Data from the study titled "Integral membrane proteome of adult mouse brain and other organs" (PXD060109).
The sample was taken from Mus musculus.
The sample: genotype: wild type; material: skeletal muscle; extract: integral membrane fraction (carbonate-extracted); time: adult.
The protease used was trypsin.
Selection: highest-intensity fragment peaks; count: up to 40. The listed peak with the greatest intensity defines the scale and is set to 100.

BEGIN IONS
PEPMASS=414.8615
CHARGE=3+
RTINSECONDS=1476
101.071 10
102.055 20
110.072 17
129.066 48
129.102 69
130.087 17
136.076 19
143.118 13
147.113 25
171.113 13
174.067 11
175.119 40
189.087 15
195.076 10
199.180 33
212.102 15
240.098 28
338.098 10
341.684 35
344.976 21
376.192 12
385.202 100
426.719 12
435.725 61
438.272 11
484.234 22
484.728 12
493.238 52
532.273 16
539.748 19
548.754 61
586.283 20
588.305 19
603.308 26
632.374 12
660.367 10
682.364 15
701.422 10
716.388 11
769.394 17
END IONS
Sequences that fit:
1. EQDTSAH(+57.02)LER: 60%
2. EQDTSAHLE(+57.02)R: 15%
3. none of these: 25%
The doubt is over which residue is modified.
Observed mass: 1241.563 Da
Annotation under the best match:
y(6)++: 385.202
y(7)++: 435.725
y(9)-NH3++: 548.754
y(8)++: 493.238
y(1)+: 175.119
y(5)++: 341.684
b(2)-H2O+: 240.098
y(8)-H2O++: 484.234
a(1)+: 102.055
imm. H: 110.072
y(6)+: 769.394
int(TS): 189.087
y(5)+: 682.364
y(8)-NH3++: 484.728
y(6)-H2O++: 376.192
y(7)-H2O++: 426.719
imm. Q: 101.071